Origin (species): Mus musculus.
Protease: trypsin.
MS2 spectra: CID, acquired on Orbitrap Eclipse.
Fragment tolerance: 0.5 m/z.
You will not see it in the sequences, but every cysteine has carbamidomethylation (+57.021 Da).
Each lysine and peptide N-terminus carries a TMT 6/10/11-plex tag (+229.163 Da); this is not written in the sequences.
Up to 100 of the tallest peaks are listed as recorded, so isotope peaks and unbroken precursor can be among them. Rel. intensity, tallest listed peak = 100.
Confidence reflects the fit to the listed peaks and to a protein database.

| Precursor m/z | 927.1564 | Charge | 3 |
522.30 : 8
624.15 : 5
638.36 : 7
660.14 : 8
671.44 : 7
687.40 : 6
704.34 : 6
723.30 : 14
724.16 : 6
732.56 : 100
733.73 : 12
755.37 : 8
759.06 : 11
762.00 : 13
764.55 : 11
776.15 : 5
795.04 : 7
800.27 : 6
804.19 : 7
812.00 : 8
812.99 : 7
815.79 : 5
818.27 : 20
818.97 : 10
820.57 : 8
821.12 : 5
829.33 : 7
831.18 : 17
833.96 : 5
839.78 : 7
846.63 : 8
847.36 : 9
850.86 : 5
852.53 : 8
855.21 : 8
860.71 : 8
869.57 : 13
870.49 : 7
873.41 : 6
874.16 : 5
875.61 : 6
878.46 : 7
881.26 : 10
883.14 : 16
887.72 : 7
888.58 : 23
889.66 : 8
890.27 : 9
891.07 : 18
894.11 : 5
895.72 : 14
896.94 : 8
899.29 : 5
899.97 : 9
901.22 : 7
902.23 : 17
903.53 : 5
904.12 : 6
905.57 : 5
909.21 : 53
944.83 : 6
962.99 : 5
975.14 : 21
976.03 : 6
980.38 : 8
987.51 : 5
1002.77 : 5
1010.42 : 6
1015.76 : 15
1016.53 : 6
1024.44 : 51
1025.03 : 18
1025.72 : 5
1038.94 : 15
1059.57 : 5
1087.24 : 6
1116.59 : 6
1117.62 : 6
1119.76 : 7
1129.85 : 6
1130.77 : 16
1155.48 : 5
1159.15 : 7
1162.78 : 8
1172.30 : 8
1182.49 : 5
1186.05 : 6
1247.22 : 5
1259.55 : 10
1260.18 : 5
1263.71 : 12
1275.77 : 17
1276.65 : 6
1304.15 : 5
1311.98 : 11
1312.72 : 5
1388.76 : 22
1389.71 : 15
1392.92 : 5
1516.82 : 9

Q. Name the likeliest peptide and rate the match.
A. IVFDTQGDGILGAGSCAGVPILFSR [secure]

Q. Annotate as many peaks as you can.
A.
522.30,y4
732.56,y6 +PI
888.58,y8 +GV
1119.76,y10 +CA
1263.71,y12 +GS
895.72,y18 2+
1038.94,y21 2+ +TQG
1162.78,b9
1275.77,b10 +I
1388.76,b11 +L
723.30,b12 2+ +G
1516.82,b13 +A
759.06,b13 2+
831.18,b15 2+ +GS
975.14,b18 2+ +CAG
1024.44,b19 2+ +V
902.23,b16-H2O 2+
1015.76,b19-H2O 2+
733.73,y6 isotope
889.66,y8 isotope
1276.65,b10 isotope
1389.71,b11 isotope

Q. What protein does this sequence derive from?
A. Nuclear pore complex protein Nup133 (Nup133, Q8R0G9), residues 441 to 465.

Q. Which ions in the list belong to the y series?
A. y4, y6, y8, y10, y12, y18 and y21.